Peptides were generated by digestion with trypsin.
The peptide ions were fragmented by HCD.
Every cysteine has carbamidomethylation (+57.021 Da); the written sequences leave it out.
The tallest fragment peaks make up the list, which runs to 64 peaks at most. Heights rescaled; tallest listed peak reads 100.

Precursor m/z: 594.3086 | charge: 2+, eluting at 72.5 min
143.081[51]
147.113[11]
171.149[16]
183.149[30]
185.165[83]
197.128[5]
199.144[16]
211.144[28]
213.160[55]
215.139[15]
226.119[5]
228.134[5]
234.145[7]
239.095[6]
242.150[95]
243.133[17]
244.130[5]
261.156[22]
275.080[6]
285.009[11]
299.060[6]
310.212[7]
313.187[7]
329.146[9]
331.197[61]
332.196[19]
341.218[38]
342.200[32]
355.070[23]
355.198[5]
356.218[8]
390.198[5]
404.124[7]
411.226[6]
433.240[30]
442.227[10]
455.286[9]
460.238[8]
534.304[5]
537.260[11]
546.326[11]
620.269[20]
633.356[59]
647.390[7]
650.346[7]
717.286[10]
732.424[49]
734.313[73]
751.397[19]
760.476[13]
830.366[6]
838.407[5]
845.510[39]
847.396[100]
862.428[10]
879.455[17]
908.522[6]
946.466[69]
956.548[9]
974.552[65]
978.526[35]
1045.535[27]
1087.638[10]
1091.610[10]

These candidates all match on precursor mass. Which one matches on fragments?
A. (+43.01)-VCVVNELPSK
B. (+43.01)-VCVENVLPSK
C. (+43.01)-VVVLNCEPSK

Select C ((+43.01)-VVVLNCEPSK). Count of matched b and y ions: 5 for A, 5 for B and 12 for C.

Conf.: confident
Ions assigned: {"b1": 143.081, "y1": 147.113, "VV-CO internal": 171.149, "VL-CO internal": 185.165, "VV internal": 199.144, "VL internal": 213.160, "LN internal": 228.134, "y2": 234.145, "b2": 242.150, "NC internal": 275.080, "y3-H2O": 313.187, "y3": 331.197, "b3": 341.218, "NCE internal": 404.124, "y4-H2O": 442.227, "y4": 460.238, "y5": 620.269, "y6-NH3": 717.286, "y6": 734.313, "y7-NH3": 830.366, "y7": 847.396, "y8": 946.466, "y9": 1045.535}